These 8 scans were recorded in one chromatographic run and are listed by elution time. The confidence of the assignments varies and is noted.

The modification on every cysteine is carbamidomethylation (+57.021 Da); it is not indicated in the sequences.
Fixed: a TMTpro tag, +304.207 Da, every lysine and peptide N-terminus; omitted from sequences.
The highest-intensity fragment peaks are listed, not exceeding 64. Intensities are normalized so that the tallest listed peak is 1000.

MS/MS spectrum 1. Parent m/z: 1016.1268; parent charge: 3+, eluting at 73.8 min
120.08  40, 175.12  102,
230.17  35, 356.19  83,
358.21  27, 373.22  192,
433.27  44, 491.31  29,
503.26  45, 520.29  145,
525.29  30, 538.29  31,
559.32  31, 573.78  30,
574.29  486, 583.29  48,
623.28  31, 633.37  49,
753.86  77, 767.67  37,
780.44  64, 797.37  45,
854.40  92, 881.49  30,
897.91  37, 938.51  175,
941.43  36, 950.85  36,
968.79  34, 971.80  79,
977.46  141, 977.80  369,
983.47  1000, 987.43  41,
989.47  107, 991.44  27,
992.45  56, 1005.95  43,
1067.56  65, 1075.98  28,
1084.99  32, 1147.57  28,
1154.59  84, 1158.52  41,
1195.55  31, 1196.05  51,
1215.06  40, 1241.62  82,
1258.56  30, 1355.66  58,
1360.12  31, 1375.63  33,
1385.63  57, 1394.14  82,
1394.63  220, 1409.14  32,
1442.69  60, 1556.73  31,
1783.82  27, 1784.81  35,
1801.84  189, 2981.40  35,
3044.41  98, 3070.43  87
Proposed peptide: QGS(+79.97)RESTDGSTNSNSSEGTFIFPTR (confidence 0.95)
Matched intensity: 67%
Species: Mus musculus
Peak assignments:
120.08  40 [immonium F], 175.12  102 [y1],
230.17  35 [unassigned], 356.19  83 [y3-NH3],
358.21  27 [b4-H3PO4^2], 373.22  192 [y3],
433.27  44 [b1], 491.31  29 [unassigned],
503.26  45 [y4-NH3], 520.29  145 [y4],
525.29  30 [unassigned], 538.29  31 [unassigned],
559.32  31 [b3-H3PO4], 573.78  30 [unassigned],
574.29  486 [b8-H3PO4^2], 583.29  48 [unassigned],
623.28  31 [b8^2], 633.37  49 [y5],
753.86  77 [b12-H3PO4^2], 767.67  37 [unassigned],
780.44  64 [y6], 797.37  45 [b13-H3PO4^2],
854.40  92 [b14-H3PO4^2], 881.49  30 [y7],
897.91  37 [b15-H3PO4^2], 938.51  175 [y8],
941.43  36 [b16-H3PO4^2], 950.85  36 [unassigned],
968.79  34 [unassigned], 971.80  79 [unassigned],
977.46  141 [unassigned], 977.80  369 [unassigned],
983.47  1000 [p-H3PO4^3], 987.43  41 [unassigned],
989.47  107 [unassigned], 991.44  27 [unassigned],
992.45  56 [unassigned], 1005.95  43 [b17-H3PO4^2],
1067.56  65 [y9], 1075.98  28 [unassigned],
1084.99  32 [b19-H3PO4^2], 1147.57  28 [b8-H3PO4],
1154.59  84 [y10], 1158.52  41 [b20-H3PO4^2],
1195.55  31 [y22^2], 1196.05  51 [y22^2 isotope],
1215.06  40 [b21-H3PO4^2], 1241.62  82 [y11],
1258.56  30 [y24-H3PO4^2], 1355.66  58 [y12],
1360.12  31 [unassigned], 1375.63  33 [unassigned],
1385.63  57 [unassigned], 1394.14  82 [unassigned],
1394.63  220 [unassigned], 1409.14  32 [unassigned],
1442.69  60 [y13], 1556.73  31 [y14],
1783.82  27 [y17-H2O], 1784.81  35 [y17-NH3],
1801.84  189 [y17], 2981.40  35 [unassigned],
3044.41  98 [unassigned], 3070.43  87 [unassigned]

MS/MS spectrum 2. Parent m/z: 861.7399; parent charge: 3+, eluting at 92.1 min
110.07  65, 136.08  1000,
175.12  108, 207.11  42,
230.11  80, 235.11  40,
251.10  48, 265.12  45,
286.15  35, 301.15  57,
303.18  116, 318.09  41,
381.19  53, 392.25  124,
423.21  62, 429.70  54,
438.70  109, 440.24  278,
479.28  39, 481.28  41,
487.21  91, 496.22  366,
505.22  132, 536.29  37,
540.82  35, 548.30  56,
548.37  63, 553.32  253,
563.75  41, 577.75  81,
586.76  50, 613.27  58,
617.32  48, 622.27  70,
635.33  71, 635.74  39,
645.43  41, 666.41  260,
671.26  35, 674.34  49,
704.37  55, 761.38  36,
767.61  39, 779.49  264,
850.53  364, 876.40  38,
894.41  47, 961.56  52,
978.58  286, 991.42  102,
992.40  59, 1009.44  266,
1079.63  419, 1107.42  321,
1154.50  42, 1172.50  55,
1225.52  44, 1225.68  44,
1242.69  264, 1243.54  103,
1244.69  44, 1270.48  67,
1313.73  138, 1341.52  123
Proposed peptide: SSS(+79.97)SGSDDYAYTQALLLHQR (confidence 0.90); alternatively SS(+79.97)SSGSDDYAYTQALLLHQR (confidence 0.05)
Matched intensity: 75%
Species: Mus musculus
Peak assignments (top candidate):
110.07  65 [immonium H], 136.08  1000 [immonium Y],
175.12  108 [y1], 207.11  42 [int YA-CO],
230.11  80 [int TQ], 235.11  40 [int YA],
251.10  48 [unassigned], 265.12  45 [int YT],
286.15  35 [y2-NH3], 301.15  57 [int TQA],
303.18  116 [y2], 318.09  41 [int SDD],
381.19  53 [unassigned], 392.25  124 [b1],
423.21  62 [y3-NH3], 429.70  54 [unassigned],
438.70  109 [unassigned], 440.24  278 [y3],
479.28  39 [b2], 481.28  41 [y8-NH3^2],
487.21  91 [unassigned], 496.22  366 [unassigned],
505.22  132 [unassigned], 536.29  37 [y4-NH3],
540.82  35 [unassigned], 548.30  56 [b3-H3PO4],
548.37  63 [unassigned], 553.32  253 [y4],
563.75  41 [unassigned], 577.75  81 [unassigned],
586.76  50 [unassigned], 613.27  58 [unassigned],
617.32  48 [unassigned], 622.27  70 [unassigned],
635.33  71 [b4-H3PO4], 635.74  39 [unassigned],
645.43  41 [unassigned], 666.41  260 [y5],
671.26  35 [unassigned], 674.34  49 [unassigned],
704.37  55 [unassigned], 761.38  36 [unassigned],
767.61  39 [unassigned], 779.49  264 [y6],
850.53  364 [y7], 876.40  38 [unassigned],
894.41  47 [b7-H3PO4], 961.56  52 [y8-NH3],
978.58  286 [y8], 991.42  102 [unassigned],
992.40  59 [b7], 1009.44  266 [b8-H3PO4],
1079.63  419 [y9], 1107.42  321 [b8],
1154.50  42 [unassigned], 1172.50  55 [b9-H3PO4],
1225.52  44 [unassigned], 1225.68  44 [unassigned],
1242.69  264 [y10], 1243.54  103 [b10-H3PO4],
1244.69  44 [unassigned], 1270.48  67 [b9],
1313.73  138 [y11], 1341.52  123 [b10]

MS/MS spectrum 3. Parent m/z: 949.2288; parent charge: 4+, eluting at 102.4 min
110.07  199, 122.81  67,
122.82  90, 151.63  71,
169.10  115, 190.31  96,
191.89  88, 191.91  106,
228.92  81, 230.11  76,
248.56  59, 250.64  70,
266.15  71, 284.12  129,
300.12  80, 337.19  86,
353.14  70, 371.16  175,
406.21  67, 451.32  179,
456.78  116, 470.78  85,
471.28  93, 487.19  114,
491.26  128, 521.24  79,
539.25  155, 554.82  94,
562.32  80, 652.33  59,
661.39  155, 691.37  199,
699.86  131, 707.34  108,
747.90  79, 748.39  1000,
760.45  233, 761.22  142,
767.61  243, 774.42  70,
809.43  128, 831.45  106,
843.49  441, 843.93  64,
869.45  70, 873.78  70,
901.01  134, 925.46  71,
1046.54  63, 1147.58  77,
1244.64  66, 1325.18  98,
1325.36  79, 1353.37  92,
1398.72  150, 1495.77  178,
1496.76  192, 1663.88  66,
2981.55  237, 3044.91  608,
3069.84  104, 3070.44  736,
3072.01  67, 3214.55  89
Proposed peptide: EQVVT(+79.97)PPAASDIPADSPAPAPPGPTGSAGPPGPPGPR (confidence 0.90)
Matched intensity: 42%
Species: Mus musculus
Peak assignments:
110.07  199 [unassigned], 122.81  67 [unassigned],
122.82  90 [unassigned], 151.63  71 [unassigned],
169.10  115 [unassigned], 190.31  96 [unassigned],
191.89  88 [unassigned], 191.91  106 [unassigned],
228.92  81 [unassigned], 230.11  76 [int AAS],
248.56  59 [unassigned], 250.64  70 [unassigned],
266.15  71 [int PPA], 284.12  129 [int PAD],
300.12  80 [int DSP], 337.19  86 [int PPAA],
353.14  70 [unassigned], 371.16  175 [int PADS],
406.21  67 [int PGPPG], 451.32  179 [unassigned],
456.78  116 [unassigned], 470.78  85 [unassigned],
471.28  93 [unassigned], 487.19  114 [unassigned],
491.26  128 [unassigned], 521.24  79 [unassigned],
539.25  155 [int PPAASD], 554.82  94 [unassigned],
562.32  80 [b2], 652.33  59 [unassigned],
661.39  155 [b3], 691.37  199 [unassigned],
699.86  131 [y16^2], 707.34  108 [unassigned],
747.90  79 [unassigned], 748.39  1000 [y17^2],
760.45  233 [b4], 761.22  142 [unassigned],
767.61  243 [unassigned], 774.42  70 [y8],
809.43  128 [unassigned], 831.45  106 [y9],
843.49  441 [b5-H3PO4], 843.93  64 [unassigned],
869.45  70 [unassigned], 873.78  70 [unassigned],
901.01  134 [unassigned], 925.46  71 [unassigned],
1046.54  63 [y12], 1147.58  77 [y13],
1244.64  66 [y14], 1325.18  98 [unassigned],
1325.36  79 [unassigned], 1353.37  92 [unassigned],
1398.72  150 [y16], 1495.77  178 [y17],
1496.76  192 [y17 isotope], 1663.88  66 [y19],
2981.55  237 [unassigned], 3044.91  608 [unassigned],
3069.84  104 [unassigned], 3070.44  736 [unassigned],
3072.01  67 [unassigned], 3214.55  89 [b31]

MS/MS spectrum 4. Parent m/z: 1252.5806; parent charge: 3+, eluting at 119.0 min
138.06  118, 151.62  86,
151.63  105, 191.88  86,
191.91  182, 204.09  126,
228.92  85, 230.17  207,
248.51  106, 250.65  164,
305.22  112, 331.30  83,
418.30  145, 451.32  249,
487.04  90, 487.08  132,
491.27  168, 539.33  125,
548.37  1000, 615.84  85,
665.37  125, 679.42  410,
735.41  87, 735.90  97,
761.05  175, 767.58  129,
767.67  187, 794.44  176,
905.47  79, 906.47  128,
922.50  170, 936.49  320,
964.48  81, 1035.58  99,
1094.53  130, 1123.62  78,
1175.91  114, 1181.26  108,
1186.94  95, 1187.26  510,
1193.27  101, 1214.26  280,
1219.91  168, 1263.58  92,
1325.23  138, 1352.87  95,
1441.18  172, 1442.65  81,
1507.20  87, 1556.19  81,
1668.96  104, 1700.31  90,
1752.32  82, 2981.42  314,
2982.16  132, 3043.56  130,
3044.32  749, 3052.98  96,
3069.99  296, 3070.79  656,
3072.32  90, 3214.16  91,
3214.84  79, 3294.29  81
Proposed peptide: LEETEVRS(+79.97)VASNQSEMEYS(+79.97)SLQDMPK (confidence 0.20); alternatively LEETEVRS(+79.97)VASNQS(+79.97)EMEYSSLQDMPK (confidence 0.20); alternatively LEETEVRS(+79.97)VAS(+79.97)NQSEMEYSSLQDMPK (confidence 0.20); alternatively LEETEVRS(+79.97)VASNQSEMEYSS(+79.97)LQDMPK (confidence 0.15)
Peak assignments (top candidate):
138.06  118 [unassigned], 151.62  86 [unassigned],
151.63  105 [unassigned], 191.88  86 [unassigned],
191.91  182 [unassigned], 204.09  126 [unassigned],
228.92  85 [unassigned], 230.17  207 [unassigned],
248.51  106 [unassigned], 250.65  164 [unassigned],
305.22  112 [tag ion], 331.30  83 [unassigned],
418.30  145 [b1], 451.32  249 [y1],
487.04  90 [unassigned], 487.08  132 [unassigned],
491.27  168 [unassigned], 539.33  125 [unassigned],
548.37  1000 [y2], 615.84  85 [b8-H3PO4^2],
665.37  125 [b9-H3PO4^2], 679.42  410 [y3],
735.41  87 [unassigned], 735.90  97 [unassigned],
761.05  175 [unassigned], 767.58  129 [unassigned],
767.67  187 [unassigned], 794.44  176 [y4],
905.47  79 [y5-NH3], 906.47  128 [b5],
922.50  170 [y5], 936.49  320 [unassigned],
964.48  81 [unassigned], 1035.58  99 [y6],
1094.53  130 [unassigned], 1123.62  78 [unassigned],
1175.91  114 [unassigned], 1181.26  108 [unassigned],
1186.94  95 [unassigned], 1187.26  510 [unassigned],
1193.27  101 [unassigned], 1214.26  280 [unassigned],
1219.91  168 [p-H3PO4^3], 1263.58  92 [unassigned],
1325.23  138 [unassigned], 1352.87  95 [unassigned],
1441.18  172 [unassigned], 1442.65  81 [unassigned],
1507.20  87 [unassigned], 1556.19  81 [y24-H3PO4^2],
1668.96  104 [unassigned], 1700.31  90 [unassigned],
1752.32  82 [unassigned], 2981.42  314 [unassigned],
2982.16  132 [unassigned], 3043.56  130 [unassigned],
3044.32  749 [unassigned], 3052.98  96 [unassigned],
3069.99  296 [unassigned], 3070.79  656 [unassigned],
3072.32  90 [unassigned], 3214.16  91 [unassigned],
3214.84  79 [unassigned], 3294.29  81 [unassigned]

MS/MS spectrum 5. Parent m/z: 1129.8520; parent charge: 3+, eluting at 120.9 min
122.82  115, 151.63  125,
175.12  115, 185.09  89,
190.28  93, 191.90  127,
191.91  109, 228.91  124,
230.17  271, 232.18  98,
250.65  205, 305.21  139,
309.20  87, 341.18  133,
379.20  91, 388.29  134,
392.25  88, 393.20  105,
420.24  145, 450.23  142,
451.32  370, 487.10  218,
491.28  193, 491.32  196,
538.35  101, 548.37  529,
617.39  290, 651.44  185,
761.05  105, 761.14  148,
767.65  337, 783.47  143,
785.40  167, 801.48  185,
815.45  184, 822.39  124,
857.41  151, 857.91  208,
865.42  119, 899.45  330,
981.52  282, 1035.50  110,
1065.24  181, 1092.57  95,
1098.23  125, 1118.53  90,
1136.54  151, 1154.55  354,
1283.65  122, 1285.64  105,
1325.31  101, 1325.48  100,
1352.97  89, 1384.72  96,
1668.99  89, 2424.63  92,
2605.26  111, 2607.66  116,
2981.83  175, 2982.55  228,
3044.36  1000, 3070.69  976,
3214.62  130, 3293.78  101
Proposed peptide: DSVDSGSTTPNS(+79.97)PVSESALCIPSS(+79.97)PK (confidence 0.60); alternatively DSVDSGSTTPNSPVSES(+79.97)ALCIPSS(+79.97)PK (confidence 0.15); alternatively DSVDSGSTTPNSPVS(+79.97)ESALCIPSS(+79.97)PK (confidence 0.15)
Species: Mus musculus
Peak assignments (top candidate):
122.82  115 [unassigned], 151.63  125 [unassigned],
175.12  115 [unassigned], 185.09  89 [unassigned],
190.28  93 [unassigned], 191.90  127 [unassigned],
191.91  109 [unassigned], 228.91  124 [unassigned],
230.17  271 [unassigned], 232.18  98 [unassigned],
250.65  205 [unassigned], 305.21  139 [tag ion],
309.20  87 [y3-H3PO4^2], 341.18  133 [unassigned],
379.20  91 [unassigned], 388.29  134 [unassigned],
392.25  88 [a1], 393.20  105 [unassigned],
420.24  145 [b1], 450.23  142 [y5^2],
451.32  370 [y1], 487.10  218 [unassigned],
491.28  193 [unassigned], 491.32  196 [unassigned],
538.35  101 [unassigned], 548.37  529 [y2],
617.39  290 [y3-H3PO4], 651.44  185 [unassigned],
761.05  105 [unassigned], 761.14  148 [unassigned],
767.65  337 [unassigned], 783.47  143 [unassigned],
785.40  167 [unassigned], 801.48  185 [y5-H3PO4],
815.45  184 [unassigned], 822.39  124 [unassigned],
857.41  151 [unassigned], 857.91  208 [unassigned],
865.42  119 [b6], 899.45  330 [y5],
981.52  282 [unassigned], 1035.50  110 [b8-H2O],
1065.24  181 [unassigned], 1092.57  95 [unassigned],
1098.23  125 [unassigned], 1118.53  90 [unassigned],
1136.54  151 [b9-H2O], 1154.55  354 [b9],
1283.65  122 [unassigned], 1285.64  105 [y8],
1325.31  101 [unassigned], 1325.48  100 [unassigned],
1352.97  89 [unassigned], 1384.72  96 [unassigned],
1668.99  89 [unassigned], 2424.63  92 [unassigned],
2605.26  111 [unassigned], 2607.66  116 [unassigned],
2981.83  175 [unassigned], 2982.55  228 [unassigned],
3044.36  1000 [unassigned], 3070.69  976 [unassigned],
3214.62  130 [unassigned], 3293.78  101 [unassigned]

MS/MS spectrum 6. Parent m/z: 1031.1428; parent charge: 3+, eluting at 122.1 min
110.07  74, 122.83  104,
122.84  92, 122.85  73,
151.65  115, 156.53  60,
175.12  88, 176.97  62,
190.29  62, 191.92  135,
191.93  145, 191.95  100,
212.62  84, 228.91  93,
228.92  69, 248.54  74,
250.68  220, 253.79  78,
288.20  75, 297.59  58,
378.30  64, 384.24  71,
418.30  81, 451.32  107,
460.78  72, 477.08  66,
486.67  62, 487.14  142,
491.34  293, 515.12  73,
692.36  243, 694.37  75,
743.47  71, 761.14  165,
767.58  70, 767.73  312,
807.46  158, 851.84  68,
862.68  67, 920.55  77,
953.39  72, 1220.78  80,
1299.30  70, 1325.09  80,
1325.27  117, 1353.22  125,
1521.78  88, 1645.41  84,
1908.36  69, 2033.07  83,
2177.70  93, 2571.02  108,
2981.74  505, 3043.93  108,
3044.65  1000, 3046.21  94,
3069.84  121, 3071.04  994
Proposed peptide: LM(+15.99)ELLNETSPSSQETHDS(+79.97)PFCLR (confidence 0.65); alternatively LM(+15.99)ELLNETS(+79.97)PSSQETHDSPFCLR (confidence 0.10); alternatively LM(+15.99)ELLNETSPSSQET(+79.97)HDSPFCLR (confidence 0.05)
Peak assignments (top candidate):
110.07  74 [immonium H], 122.83  104 [unassigned],
122.84  92 [unassigned], 122.85  73 [unassigned],
151.65  115 [unassigned], 156.53  60 [unassigned],
175.12  88 [y1], 176.97  62 [unassigned],
190.29  62 [unassigned], 191.92  135 [unassigned],
191.93  145 [unassigned], 191.95  100 [unassigned],
212.62  84 [unassigned], 228.91  93 [unassigned],
228.92  69 [unassigned], 248.54  74 [unassigned],
250.68  220 [unassigned], 253.79  78 [unassigned],
288.20  75 [y2], 297.59  58 [unassigned],
378.30  64 [unassigned], 384.24  71 [unassigned],
418.30  81 [b1], 451.32  107 [unassigned],
460.78  72 [unassigned], 477.08  66 [unassigned],
486.67  62 [unassigned], 487.14  142 [unassigned],
491.34  293 [unassigned], 515.12  73 [unassigned],
692.36  243 [y5], 694.37  75 [b3],
743.47  71 [b4-CH4SO], 761.14  165 [unassigned],
767.58  70 [unassigned], 767.73  312 [unassigned],
807.46  158 [b4], 851.84  68 [unassigned],
862.68  67 [unassigned], 920.55  77 [b5],
953.39  72 [unassigned], 1220.78  80 [unassigned],
1299.30  70 [unassigned], 1325.09  80 [unassigned],
1325.27  117 [unassigned], 1353.22  125 [unassigned],
1521.78  88 [unassigned], 1645.41  84 [unassigned],
1908.36  69 [unassigned], 2033.07  83 [unassigned],
2177.70  93 [unassigned], 2571.02  108 [unassigned],
2981.74  505 [unassigned], 3043.93  108 [unassigned],
3044.65  1000 [unassigned], 3046.21  94 [unassigned],
3069.84  121 [unassigned], 3071.04  994 [unassigned]

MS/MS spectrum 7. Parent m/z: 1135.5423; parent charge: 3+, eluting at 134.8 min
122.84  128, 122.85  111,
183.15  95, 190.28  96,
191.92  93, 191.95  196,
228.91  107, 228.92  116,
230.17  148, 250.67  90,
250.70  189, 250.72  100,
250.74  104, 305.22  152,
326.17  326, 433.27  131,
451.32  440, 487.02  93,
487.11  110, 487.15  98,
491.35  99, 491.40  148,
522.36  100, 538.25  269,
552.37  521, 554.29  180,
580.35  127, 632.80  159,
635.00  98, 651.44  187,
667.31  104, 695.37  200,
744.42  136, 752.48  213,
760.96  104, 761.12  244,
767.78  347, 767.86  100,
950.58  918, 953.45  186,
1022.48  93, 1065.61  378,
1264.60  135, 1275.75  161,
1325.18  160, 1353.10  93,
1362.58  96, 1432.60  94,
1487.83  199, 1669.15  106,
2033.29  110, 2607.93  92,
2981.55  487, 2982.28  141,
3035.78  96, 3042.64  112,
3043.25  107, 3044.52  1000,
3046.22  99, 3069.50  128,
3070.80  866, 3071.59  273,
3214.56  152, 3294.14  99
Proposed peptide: QFDEES(+79.97)LESFSSM(+15.99)PDPIDPTTVTK (confidence 0.99)
Matched intensity: 39%
Species: Mus musculus
Peak assignments:
122.84  128 [unassigned], 122.85  111 [unassigned],
183.15  95 [unassigned], 190.28  96 [unassigned],
191.92  93 [unassigned], 191.95  196 [unassigned],
228.91  107 [unassigned], 228.92  116 [unassigned],
230.17  148 [unassigned], 250.67  90 [unassigned],
250.70  189 [unassigned], 250.72  100 [unassigned],
250.74  104 [unassigned], 305.22  152 [tag ion],
326.17  326 [int DPI], 433.27  131 [b1],
451.32  440 [y1], 487.02  93 [unassigned],
487.11  110 [unassigned], 487.15  98 [unassigned],
491.35  99 [unassigned], 491.40  148 [unassigned],
522.36  100 [unassigned], 538.25  269 [int PDPID],
552.37  521 [y2], 554.29  180 [unassigned],
580.35  127 [b2], 632.80  159 [unassigned],
635.00  98 [unassigned], 651.44  187 [y3],
667.31  104 [unassigned], 695.37  200 [b3],
744.42  136 [y11^2], 752.48  213 [y4],
760.96  104 [unassigned], 761.12  244 [unassigned],
767.78  347 [unassigned], 767.86  100 [unassigned],
950.58  918 [y6], 953.45  186 [b5],
1022.48  93 [b6-H3PO4], 1065.61  378 [y7],
1264.60  135 [b8-H3PO4], 1275.75  161 [y9],
1325.18  160 [unassigned], 1353.10  93 [unassigned],
1362.58  96 [b8], 1432.60  94 [unassigned],
1487.83  199 [y11], 1669.15  106 [unassigned],
2033.29  110 [unassigned], 2607.93  92 [unassigned],
2981.55  487 [unassigned], 2982.28  141 [unassigned],
3035.78  96 [unassigned], 3042.64  112 [unassigned],
3043.25  107 [unassigned], 3044.52  1000 [unassigned],
3046.22  99 [unassigned], 3069.50  128 [unassigned],
3070.80  866 [unassigned], 3071.59  273 [unassigned],
3214.56  152 [unassigned], 3294.14  99 [unassigned]

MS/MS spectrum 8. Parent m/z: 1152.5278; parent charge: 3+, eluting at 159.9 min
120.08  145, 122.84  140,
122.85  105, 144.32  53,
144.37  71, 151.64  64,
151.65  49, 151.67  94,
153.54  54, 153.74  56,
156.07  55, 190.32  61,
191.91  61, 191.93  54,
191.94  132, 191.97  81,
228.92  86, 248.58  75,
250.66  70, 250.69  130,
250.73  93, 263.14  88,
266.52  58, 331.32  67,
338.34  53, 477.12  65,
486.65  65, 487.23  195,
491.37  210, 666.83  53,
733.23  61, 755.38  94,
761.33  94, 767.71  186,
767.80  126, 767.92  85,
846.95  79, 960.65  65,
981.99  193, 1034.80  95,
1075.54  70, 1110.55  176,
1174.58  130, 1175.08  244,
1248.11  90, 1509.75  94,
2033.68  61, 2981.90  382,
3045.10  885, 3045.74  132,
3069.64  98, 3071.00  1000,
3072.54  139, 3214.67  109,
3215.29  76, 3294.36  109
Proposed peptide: TTTTYLDNGTHPIQDWAQFES(+79.97)DSSLFP (confidence 0.20); alternatively TTTTYLDNGTHPIQDWAQFESDS(+79.97)SLFP (confidence 0.20); alternatively TTTTYLDNGTHPIQDWAQFESDSS(+79.97)LFP (confidence 0.20)
Peak assignments (top candidate):
120.08  145 [immonium F], 122.84  140 [unassigned],
122.85  105 [unassigned], 144.32  53 [unassigned],
144.37  71 [unassigned], 151.64  64 [unassigned],
151.65  49 [unassigned], 151.67  94 [unassigned],
153.54  54 [unassigned], 153.74  56 [unassigned],
156.07  55 [unassigned], 190.32  61 [unassigned],
191.91  61 [unassigned], 191.93  54 [unassigned],
191.94  132 [unassigned], 191.97  81 [unassigned],
228.92  86 [unassigned], 248.58  75 [unassigned],
250.66  70 [unassigned], 250.69  130 [unassigned],
250.73  93 [unassigned], 263.14  88 [y2],
266.52  58 [unassigned], 331.32  67 [unassigned],
338.34  53 [unassigned], 477.12  65 [unassigned],
486.65  65 [unassigned], 487.23  195 [unassigned],
491.37  210 [unassigned], 666.83  53 [unassigned],
733.23  61 [unassigned], 755.38  94 [b11^2],
761.33  94 [unassigned], 767.71  186 [unassigned],
767.80  126 [unassigned], 767.92  85 [unassigned],
846.95  79 [unassigned], 960.65  65 [unassigned],
981.99  193 [b15^2], 1034.80  95 [unassigned],
1075.54  70 [unassigned], 1110.55  176 [b17^2],
1174.58  130 [b18^2], 1175.08  244 [b18^2 isotope],
1248.11  90 [b19^2], 1509.75  94 [b11],
2033.68  61 [unassigned], 2981.90  382 [unassigned],
3045.10  885 [unassigned], 3045.74  132 [unassigned],
3069.64  98 [unassigned], 3071.00  1000 [unassigned],
3072.54  139 [unassigned], 3214.67  109 [unassigned],
3215.29  76 [unassigned], 3294.36  109 [unassigned]

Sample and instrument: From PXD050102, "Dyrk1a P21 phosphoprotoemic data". Material from Mus musculus was analysed. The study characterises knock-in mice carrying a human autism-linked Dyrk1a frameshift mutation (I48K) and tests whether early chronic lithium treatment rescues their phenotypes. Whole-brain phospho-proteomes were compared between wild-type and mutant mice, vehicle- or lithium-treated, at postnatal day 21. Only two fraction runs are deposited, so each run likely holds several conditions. Conditions of this sample: material: whole brain; time: postnatal day 21; extract: phosphopeptide immunoaffinity enrichment. The protease used was trypsin. Setup: Orbitrap Fusion, HCD.